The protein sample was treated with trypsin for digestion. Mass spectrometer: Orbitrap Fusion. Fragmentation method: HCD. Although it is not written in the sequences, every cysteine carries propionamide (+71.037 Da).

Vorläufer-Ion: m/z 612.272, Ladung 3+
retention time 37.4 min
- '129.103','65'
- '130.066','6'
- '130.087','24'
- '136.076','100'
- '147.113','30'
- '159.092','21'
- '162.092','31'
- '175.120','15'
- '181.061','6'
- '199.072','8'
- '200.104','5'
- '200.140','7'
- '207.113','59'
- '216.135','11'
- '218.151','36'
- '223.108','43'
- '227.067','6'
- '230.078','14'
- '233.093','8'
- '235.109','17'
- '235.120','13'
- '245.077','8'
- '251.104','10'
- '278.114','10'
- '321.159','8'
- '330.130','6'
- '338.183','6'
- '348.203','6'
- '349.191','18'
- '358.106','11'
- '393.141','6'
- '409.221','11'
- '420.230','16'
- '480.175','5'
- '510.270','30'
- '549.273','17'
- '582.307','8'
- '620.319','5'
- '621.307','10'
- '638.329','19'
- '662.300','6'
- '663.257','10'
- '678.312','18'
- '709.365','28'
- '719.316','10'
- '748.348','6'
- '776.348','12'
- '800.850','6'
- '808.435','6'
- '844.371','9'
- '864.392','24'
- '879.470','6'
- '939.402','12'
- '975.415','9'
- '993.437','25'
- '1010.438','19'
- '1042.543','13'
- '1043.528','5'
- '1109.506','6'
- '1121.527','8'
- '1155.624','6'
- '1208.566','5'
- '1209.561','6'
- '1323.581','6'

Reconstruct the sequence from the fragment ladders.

A precursor at m/z 612.272 with charge 3+ means a neutral mass of 1833.794 Da.

The y series is read from the C-terminus and starts from water plus a proton (19.018):
y1 147.113: +128.095 = K
y2 218.151: +71.038 = A
y3 349.191: +131.040 = M
y4 420.230: +71.039 = A
y5 549.273: +129.043 = E
y6 678.312: +129.039 = E
y7 864.392: +186.080 = W
y8 993.437: +129.045 = E
y9 1121.527: +128.090 = K
y10 1208.566: +87.039 = S
y11 1323.581: +115.015 = D
Delta mass, final y ion to intact peptide (MH+): 511.22 = an open gap

These steps get as far as <511.22>DSKEWEEAMAK, leaving the gaps open.

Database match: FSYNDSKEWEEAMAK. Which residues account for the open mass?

FSYN accounts for the 511.22 gap (calc. 511.207).
The peptide's calculated mass is 1833.788 Da.

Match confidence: 99%
Annotation: Imm-Y = 136.076, y1-H2O = 129.103, a2 = 207.113, internal SY-CO = 223.108, y2 = 218.151, y1 = 147.113, y8 = 993.437, y1-NH3 = 130.087, y7 = 864.392, Imm-W = 159.092, y3 = 349.191, y6 = 678.312, y5 = 549.273, b2 = 235.109, y4 = 420.230, internal ND = 230.078, internal SK = 216.135, internal SY = 251.104, internal YN = 278.114, y12++ = 719.316, y14++ = 844.371, y8-H2O = 975.415, y9 = 1121.527, internal SY-H2O = 233.093, y2-H2O = 200.140, y13++ = 800.850, y11 = 1323.581, internal YND = 393.141, y11++ = 662.300, internal EEA = 330.130, y10 iso1 = 1209.561, internal SYND = 480.175, y10 = 1208.566